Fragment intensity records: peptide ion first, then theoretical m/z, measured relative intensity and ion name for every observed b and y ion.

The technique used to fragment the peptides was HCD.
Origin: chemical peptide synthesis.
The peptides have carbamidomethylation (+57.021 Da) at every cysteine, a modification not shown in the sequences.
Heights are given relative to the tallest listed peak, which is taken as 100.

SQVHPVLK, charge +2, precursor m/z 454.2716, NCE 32
(147.113;40) (y(1))|(216.098;92) (b(2))|(260.197;33) (y(2))|(297.192;5) (y(5)++)|(315.166;8) (b(3))|(346.726;4) (y(6)++)|
(359.265;8) (y(3))|(452.225;26) (b(4))|(456.318;100) (y(4))|(549.278;5) (b(5))|(593.377;32) (y(5))|(648.346;26) (b(6))|
(692.445;48) (y(6))|(761.430;13) (b(7))

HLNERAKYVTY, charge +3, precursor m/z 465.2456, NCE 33
(182.081;100) (y(1))|(251.150;45) (b(2))|(283.129;60) (y(2))|(325.672;3) (b(5)++)|(361.191;2) (b(6)++)|(365.193;4) (b(3))|
(425.238;33) (b(7)++)|(494.236;3) (b(4))|(506.770;54) (b(8)++)|(556.304;65) (b(9)++)|(572.293;4) (y(9)++)|(606.828;27) (b(10)++)|
(628.835;10) (y(10)++)|(650.337;2) (b(5))|(721.374;3) (b(6))|(744.393;4) (y(6))|(849.469;9) (b(7))|(1012.532;6) (b(8))

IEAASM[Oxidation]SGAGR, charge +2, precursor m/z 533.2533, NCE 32
(175.119;5) (y(1))|(232.140;4) (y(2))|(243.134;82) (b(2))|(297.637;3) (y(6)++)|(303.178;3) (y(3))|(314.171;30) (b(3))|
(341.153;12) (y(7)++)|(360.199;11) (y(4))|(376.671;5) (y(8)++)|(385.208;3) (b(4))|(412.190;7) (y(9)++)|(447.231;28) (y(5))|
(476.711;3) (y(10)++)|(594.266;16) (y(6))|(681.298;46) (y(7))|(752.336;36) (y(8))|(823.373;100) (y(9))|(952.415;26) (y(10))

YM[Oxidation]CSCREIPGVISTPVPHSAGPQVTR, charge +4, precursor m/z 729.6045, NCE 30
(175.119;10) (y(1))|(276.167;4) (y(2))|(311.106;26) (b(2))|(415.895;1) (y(12)+++)|(437.654;6) (b(6)++)|(471.137;2) (b(3))|
(476.752;12) (y(9)++)|(502.175;62) (b(7)++)|(516.283;21) (y(15)+++)|(525.278;100) (y(10)++)|(558.717;22) (b(8)++)|(574.812;2) (y(11)++)|
(600.346;7) (y(5))|(600.664;36) (y(18)+++)|(607.244;2) (b(9)++)|(623.339;35) (y(12)++)|(635.754;15) (b(10)++)|(657.368;19) (y(6))|
(673.862;20) (y(13)++)|(685.289;22) (b(11)++)|(717.378;39) (y(14)++)|(728.405;20) (y(7))|(733.406;3) (y(21)+++)|(741.831;1) (b(12)++)|
(773.920;44) (y(15)++)|(815.437;46) (y(8))|(815.760;3) (y(23)+++)|(823.455;10) (y(16)++)|(851.965;18) (y(17)++)|(869.104;17) (y(24)+++)|
(900.492;74) (y(18)++)|(952.496;13) (y(9))|(1003.343;24) (b(7))|(1049.549;78) (y(10))|(1116.427;56) (b(8))|(1148.617;3) (y(11))|
(1245.670;37) (y(12))|(1270.501;4) (b(10))|(1346.718;4) (y(13))|(1369.570;8) (b(11))|(1433.750;9) (y(14))

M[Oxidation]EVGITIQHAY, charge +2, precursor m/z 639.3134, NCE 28
(182.081;17) (y(1))|(253.118;3) (y(2))|(277.085;70) (b(2))|(376.154;69) (b(3))|(390.177;30) (y(3))|(433.175;14) (b(4))|
(501.274;2) (y(9)++)|(513.258;9) (b(9)++)|(518.236;18) (y(4))|(546.259;9) (b(5))|(548.776;9) (b(10)++)|(631.320;14) (y(5))|
(647.307;4) (b(6))|(732.367;50) (y(6))|(760.391;2) (b(7))|(845.452;12) (y(7))|(888.450;2) (b(8))|(902.473;100) (y(8))|
(1001.541;49) (y(9))|(1130.584;6) (y(10))

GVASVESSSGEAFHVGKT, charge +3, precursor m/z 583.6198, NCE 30
(157.097;100) (b(2))|(228.134;53) (b(3))|(248.160;10) (y(2))|(305.182;44) (y(3))|(315.166;21) (b(4))|(404.250;26) (y(4))|
(473.243;15) (y(9)++)|(516.759;26) (y(10)++)|(541.309;22) (y(5))|(560.275;17) (y(11)++)|(603.791;67) (y(12)++)|(668.312;82) (y(13)++)|
(688.378;18) (y(6))|(717.847;38) (y(14)++)|(759.415;18) (y(7))|(761.363;48) (y(15)++)|(796.881;65) (y(16)++)|(888.457;10) (y(8))|
(945.479;30) (y(9))|(1032.511;16) (y(10))|(1119.543;25) (y(11))|(1206.575;31) (y(12))|(1335.618;12) (y(13))

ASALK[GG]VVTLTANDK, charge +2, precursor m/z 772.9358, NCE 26
(147.113;12) (y(1))|(230.114;8) (b(3))|(262.140;9) (y(2))|(343.198;12) (b(4))|(376.183;14) (y(3))|(447.220;18) (y(4))|
(548.267;40) (y(5))|(585.336;47) (b(5))|(601.841;26) (y(10)++)|(658.383;36) (y(11)++)|(661.352;13) (y(6))|(684.404;38) (b(6))|
(693.901;30) (y(12)++)|(762.399;60) (y(7))|(783.472;27) (b(7))|(861.468;100) (y(8))|(960.536;100) (y(9))|(1202.674;45) (y(10))

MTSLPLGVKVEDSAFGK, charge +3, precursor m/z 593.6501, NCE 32
(147.113;5) (y(1))|(204.134;13) (y(2))|(233.095;13) (b(2))|(320.127;3) (b(3))|(351.203;7) (y(3))|(422.240;1) (y(4))|
(490.756;3) (y(9)++)|(509.272;8) (y(5))|(568.801;8) (y(11)++)|(624.299;3) (y(6))|(625.343;7) (y(12)++)|(673.869;100) (y(13)++)|
(730.411;11) (y(14)++)|(753.341;6) (y(7))|(773.927;37) (y(15)++)|(824.451;29) (y(16)++)|(852.410;10) (y(8))|(980.505;11) (y(9))|
(1079.573;2) (y(10))|(1136.595;10) (y(11))|(1249.679;3) (y(12))|(1346.731;9) (y(13))

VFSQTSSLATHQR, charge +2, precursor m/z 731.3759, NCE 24
(175.119;6) (y(1))|(247.144;23) (b(2))|(303.178;13) (y(2))|(334.176;7) (b(3))|(440.236;15) (y(3))|(462.235;5) (b(4))|
(500.762;4) (y(9)++)|(541.284;25) (y(4))|(563.282;7) (b(5))|(564.791;12) (y(10)++)|(608.307;100) (y(11)++)|(612.321;25) (y(5))|
(650.314;2) (b(6))|(681.842;39) (y(12)++)|(725.405;14) (y(6))|(812.437;24) (y(7))|(850.430;4) (b(8))|(899.469;42) (y(8))|
(921.468;3) (b(9))|(1000.517;50) (y(9))|(1022.515;3) (b(10))|(1128.576;9) (y(10))|(1159.574;4) (b(11))|(1215.608;38) (y(11))|
(1287.633;4) (b(12))